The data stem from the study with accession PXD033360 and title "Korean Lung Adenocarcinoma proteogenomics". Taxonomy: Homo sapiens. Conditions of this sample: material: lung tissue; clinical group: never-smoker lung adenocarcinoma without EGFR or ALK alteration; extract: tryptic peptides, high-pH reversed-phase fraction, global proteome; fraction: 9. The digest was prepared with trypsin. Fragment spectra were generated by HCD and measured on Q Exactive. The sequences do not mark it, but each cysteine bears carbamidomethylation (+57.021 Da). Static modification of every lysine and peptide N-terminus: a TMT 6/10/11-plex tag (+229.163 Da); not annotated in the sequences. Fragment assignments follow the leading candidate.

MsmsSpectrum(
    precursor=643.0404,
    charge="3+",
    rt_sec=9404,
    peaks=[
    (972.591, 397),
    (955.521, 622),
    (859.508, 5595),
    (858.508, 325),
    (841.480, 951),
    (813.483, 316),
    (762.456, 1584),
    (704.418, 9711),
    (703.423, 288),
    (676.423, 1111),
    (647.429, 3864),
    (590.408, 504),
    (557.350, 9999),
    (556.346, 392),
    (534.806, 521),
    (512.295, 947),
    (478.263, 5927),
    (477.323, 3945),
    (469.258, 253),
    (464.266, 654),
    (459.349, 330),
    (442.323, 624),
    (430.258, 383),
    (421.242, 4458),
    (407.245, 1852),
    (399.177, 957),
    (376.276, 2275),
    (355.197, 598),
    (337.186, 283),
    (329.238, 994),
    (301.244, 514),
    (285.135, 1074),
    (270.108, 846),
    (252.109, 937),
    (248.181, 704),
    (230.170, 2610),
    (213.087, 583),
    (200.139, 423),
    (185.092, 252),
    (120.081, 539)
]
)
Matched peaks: 376.276 -> y1, 477.323 -> y2, 590.408 -> y3, 647.429 -> y4, 762.456 -> y5, 859.508 -> y6, 430.258 -> y6^2, 972.591 -> y7, 329.238 -> b1, 442.323 -> b2, 557.350 -> b3, 704.418 -> b4, 841.480 -> b5, 421.242 -> b5^2, 955.521 -> b6, 478.263 -> b6^2, 534.806 -> b7^2, 469.258 -> b6-18^2, 301.244 -> a1, 676.423 -> a4, 813.483 -> a5, 185.092 -> int PD-28, 213.087 -> int PD, 252.109 -> int HN, 270.108 -> int PDG, 285.135 -> int FH, 399.177 -> int FHN, 120.081 -> imm. F, 230.170 -> cleaved tag
Rank 1: VLDFHNLPDGITK (0.99)
Formula: C83[13C]8H145N19[15N]2O24
Intensity explained: 90%
Bond coverage: 12 of 12
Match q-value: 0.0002
From protein: Collagen alpha-1(V) chain (COL5A1, P20908)
Taxon: Homo sapiens
Order taken from the database: none